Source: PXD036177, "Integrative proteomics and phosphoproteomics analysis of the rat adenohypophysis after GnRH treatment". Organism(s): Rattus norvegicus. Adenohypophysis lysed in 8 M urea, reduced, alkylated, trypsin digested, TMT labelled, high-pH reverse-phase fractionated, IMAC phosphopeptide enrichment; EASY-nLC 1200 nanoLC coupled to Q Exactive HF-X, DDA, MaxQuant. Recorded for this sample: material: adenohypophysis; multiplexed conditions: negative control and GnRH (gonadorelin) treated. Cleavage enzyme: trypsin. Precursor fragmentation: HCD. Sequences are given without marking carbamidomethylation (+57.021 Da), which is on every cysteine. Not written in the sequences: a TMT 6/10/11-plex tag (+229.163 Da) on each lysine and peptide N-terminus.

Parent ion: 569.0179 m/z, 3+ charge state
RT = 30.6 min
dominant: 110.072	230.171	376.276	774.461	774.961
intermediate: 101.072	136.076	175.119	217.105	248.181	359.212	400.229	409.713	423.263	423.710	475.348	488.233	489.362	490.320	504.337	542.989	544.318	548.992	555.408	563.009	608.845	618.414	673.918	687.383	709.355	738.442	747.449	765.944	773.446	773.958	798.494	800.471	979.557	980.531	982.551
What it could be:
#1 EKEIEELK: 90%
#2 EKELEELK: 10%
Elemental formula: C68[13C]12H136N13[15N]3O23
Error: +2.4 ppm
Share of listed intensity explained: 29%
Bond coverage: 6 of 7
Precursor neutral mass: 1704.032 Da
Stretches of unproven order: K2-E3
Labelled peaks for the leading candidate:
cleaved tag 230.17
y1 376.28
b3(2+) 423.26
b6(2+) 608.85
y2 489.36
y3 618.41
precursor-H2O(3+) 563.01
y4 747.45
b1 359.21
b5(2+) 544.32
y7(2+) 673.92